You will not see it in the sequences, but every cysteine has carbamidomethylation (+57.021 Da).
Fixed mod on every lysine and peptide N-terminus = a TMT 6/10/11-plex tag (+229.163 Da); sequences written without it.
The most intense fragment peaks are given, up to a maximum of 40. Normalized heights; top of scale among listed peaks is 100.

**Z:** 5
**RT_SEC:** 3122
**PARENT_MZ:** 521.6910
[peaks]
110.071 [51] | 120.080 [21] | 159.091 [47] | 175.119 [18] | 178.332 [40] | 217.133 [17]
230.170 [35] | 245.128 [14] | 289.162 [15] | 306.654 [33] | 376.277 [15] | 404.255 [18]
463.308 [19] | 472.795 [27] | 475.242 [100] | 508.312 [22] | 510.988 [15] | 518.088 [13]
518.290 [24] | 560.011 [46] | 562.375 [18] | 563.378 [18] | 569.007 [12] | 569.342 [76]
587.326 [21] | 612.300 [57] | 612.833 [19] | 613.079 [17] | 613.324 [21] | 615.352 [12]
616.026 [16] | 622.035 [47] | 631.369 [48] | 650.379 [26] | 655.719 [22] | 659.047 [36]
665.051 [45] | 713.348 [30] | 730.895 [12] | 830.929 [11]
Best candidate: EIDKAEGKFWTHWNR
ID confidence: 99%
Elemental formula: C112[13C]12H185N28[15N]3O30; Matched intensity: 61%; Backbone bonds with an ion: 10 of 14; Observed mass: 2603.419 Da; Residues whose order the peaks leave open: E1-D3, G7-F9
Peak labels: [(110.071, "Imm-H"), (120.080, "Imm-F"), (159.091, "Imm-W"), (175.119, "y1"), (230.170, "intact tag"), (289.162, "y2"), (306.654, "y4^2"), (472.795, "b4^2"), (475.242, "y3"), (508.312, "b5^2"), (518.088, "precursor-18^5"), (518.290, "precursor-17^5"), (569.342, "b9^3"), (587.326, "b3"), (612.300, "y4"), (631.369, "b10^3"), (665.051, "b11^3"), (713.348, "y5"), (730.895, "y9^2"), (830.929, "y11^2")]

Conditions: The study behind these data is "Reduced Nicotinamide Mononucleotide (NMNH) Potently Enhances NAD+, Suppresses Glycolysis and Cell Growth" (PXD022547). Sample: Homo sapiens. Sample conditions: material: cultured cells. Peptides were generated by digestion with trypsin. Run on Orbitrap Fusion Lumos, fragmented with HCD.